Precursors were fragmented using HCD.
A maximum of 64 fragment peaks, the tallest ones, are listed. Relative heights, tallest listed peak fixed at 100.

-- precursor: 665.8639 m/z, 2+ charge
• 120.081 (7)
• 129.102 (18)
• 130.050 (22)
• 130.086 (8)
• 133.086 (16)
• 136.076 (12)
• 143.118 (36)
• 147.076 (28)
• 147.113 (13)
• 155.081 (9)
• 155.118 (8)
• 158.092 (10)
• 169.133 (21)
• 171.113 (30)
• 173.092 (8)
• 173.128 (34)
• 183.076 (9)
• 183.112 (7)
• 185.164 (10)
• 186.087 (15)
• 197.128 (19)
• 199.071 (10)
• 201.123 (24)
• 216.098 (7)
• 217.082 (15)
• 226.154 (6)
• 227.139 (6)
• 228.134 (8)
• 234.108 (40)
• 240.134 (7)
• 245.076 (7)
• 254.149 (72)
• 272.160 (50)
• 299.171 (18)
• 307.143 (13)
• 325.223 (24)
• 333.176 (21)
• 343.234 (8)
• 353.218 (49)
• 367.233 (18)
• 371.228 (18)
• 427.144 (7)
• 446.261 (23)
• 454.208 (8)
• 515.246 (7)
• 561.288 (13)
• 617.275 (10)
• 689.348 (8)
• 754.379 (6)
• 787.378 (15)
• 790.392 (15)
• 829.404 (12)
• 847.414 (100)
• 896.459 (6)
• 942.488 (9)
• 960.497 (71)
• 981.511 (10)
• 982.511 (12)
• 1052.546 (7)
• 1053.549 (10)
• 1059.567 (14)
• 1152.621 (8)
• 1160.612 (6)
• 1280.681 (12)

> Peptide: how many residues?
The peptide is 13 residues long.

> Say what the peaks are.
147.113 [y1+ +K]; 333.176 [y3+ +GE]; 446.261 [y4+ +L]; 561.288 [y5+ +D]; 689.348 [y6+ +Q]; 790.392 [y7+ +T]; 847.414 [y8+ +G]; 960.497 [y9+ +L]; 1059.567 [y10+ +V]; 1160.612 [y11+ +T]; 171.113 [b2+ +GL]; 272.160 [b3+ +T]; 371.228 [b4+ +V]; 129.102 [y1-H2O+]; 130.086 [y1-NH3+]; 829.404 [y8-H2O+]; 942.488 [y9-H2O+]; 254.149 [b3-H2O+]; 353.218 [b4-H2O+]; 143.118 [a2+]; 343.234 [a4+]; 173.128 [int(TV-CO)]; 183.112 [int(TV-H2O)]; 201.123 [int(TV)]

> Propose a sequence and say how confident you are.
1. GLTVLGTQDLGEK (near certain, 99%)

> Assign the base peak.
m/z 847.414 is due to y8+, that is, the last 8 residues (GTQDLGEK), charge 1+.